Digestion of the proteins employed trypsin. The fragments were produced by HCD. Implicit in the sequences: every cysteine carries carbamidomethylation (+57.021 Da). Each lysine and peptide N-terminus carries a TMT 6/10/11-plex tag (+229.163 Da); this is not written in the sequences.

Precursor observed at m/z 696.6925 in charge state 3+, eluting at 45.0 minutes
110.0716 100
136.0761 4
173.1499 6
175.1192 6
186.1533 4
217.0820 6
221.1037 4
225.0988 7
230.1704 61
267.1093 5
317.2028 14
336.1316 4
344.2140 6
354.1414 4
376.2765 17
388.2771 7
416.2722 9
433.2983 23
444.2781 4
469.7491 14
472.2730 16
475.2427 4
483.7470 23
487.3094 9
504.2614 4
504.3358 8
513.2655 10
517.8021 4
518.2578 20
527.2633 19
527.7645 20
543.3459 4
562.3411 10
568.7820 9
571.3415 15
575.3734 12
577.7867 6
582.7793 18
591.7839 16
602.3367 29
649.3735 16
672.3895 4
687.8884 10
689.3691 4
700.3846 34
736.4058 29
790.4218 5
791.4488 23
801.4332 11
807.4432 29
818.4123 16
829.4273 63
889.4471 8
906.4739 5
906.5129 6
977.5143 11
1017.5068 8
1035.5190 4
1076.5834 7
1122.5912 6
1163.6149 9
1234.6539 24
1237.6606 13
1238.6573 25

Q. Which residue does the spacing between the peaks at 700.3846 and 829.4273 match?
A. The observed gap, 129.0427, agrees with the residue mass of glutamate (E), 129.0426.

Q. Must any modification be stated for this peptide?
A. No, there is none to report.

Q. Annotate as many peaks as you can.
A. 376.2765 = y1 +K, 433.2983 = y2 +G, 562.3411 = y3 +E, 649.3735 = y4 +S, 736.4058 = y5 +S, 807.4432 = y6 +A, 906.5129 = y7 +V, 1122.5912 = y9 +SE, 344.2140 = b1 +N, 472.2730 = b2 +Q, 571.3415 = b3 +V, 700.3846 = b4 +E, 829.4273 = b5 +E, 483.7470 = b6 2+ +H, 527.2633 = b7 2+ +S, 591.7839 = b8 2+ +E, 416.2722 = y2-NH3, 790.4218 = y6-NH3, 518.2578 = b7-H2O 2+, 582.7793 = b8-H2O 2+, 444.2781 = a2, 543.3459 = a3, 672.3895 = a4, 801.4332 = a5, 217.0820 = int. SE, 225.0988 = int. HS, 267.1093 = int. EH, 336.1316 = int. EHS-H2O, 354.1414 = int. EHS, 110.0716 = imm H, 230.1704 = cleaved tag, 527.7645 = b7 2+ M+1

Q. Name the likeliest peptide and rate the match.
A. NQVEEHSEVASSEGK [99%]